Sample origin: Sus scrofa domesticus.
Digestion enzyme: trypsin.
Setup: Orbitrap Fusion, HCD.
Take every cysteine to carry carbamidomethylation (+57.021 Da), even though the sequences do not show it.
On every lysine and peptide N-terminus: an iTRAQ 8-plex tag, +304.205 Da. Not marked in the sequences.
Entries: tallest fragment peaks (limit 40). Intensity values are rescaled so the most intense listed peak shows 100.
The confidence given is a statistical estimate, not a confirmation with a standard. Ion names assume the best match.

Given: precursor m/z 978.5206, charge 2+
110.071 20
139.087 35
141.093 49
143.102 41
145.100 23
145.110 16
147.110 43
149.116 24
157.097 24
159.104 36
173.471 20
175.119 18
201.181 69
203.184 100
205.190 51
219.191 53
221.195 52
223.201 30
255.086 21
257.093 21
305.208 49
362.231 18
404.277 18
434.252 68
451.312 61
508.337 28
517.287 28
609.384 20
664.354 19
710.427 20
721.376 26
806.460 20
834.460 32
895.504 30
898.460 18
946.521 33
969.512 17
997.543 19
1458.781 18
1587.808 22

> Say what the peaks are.
* 305.208 = tag ion
* 434.252 = b1
* 451.312 = y1
* 508.337 = y2
* 517.287 = b2-CH4SO
* 609.384 = y3
* 664.354 = b3-CH4SO
* 710.427 = y4
* 721.376 = b4-CH4SO
* 834.460 = b5-CH4SO
* 895.504 = y6
* 898.460 = b5
* 946.521 = precursor-CH4SO++
* 969.512 = precursor-H2O++
* 1458.781 = y11-CH4SO

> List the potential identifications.
1. EM[Oxidation]FGLYGQTTGK, probability 99%

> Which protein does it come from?
Small COPII coat GTPase SAR1B (SAR1B, Q5PYH3), residues 149 to 160 (other genes whose proteins hold it: 1).

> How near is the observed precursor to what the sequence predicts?
Taking 978.5215 as the calculated m/z, the error equals -0.9 ppm.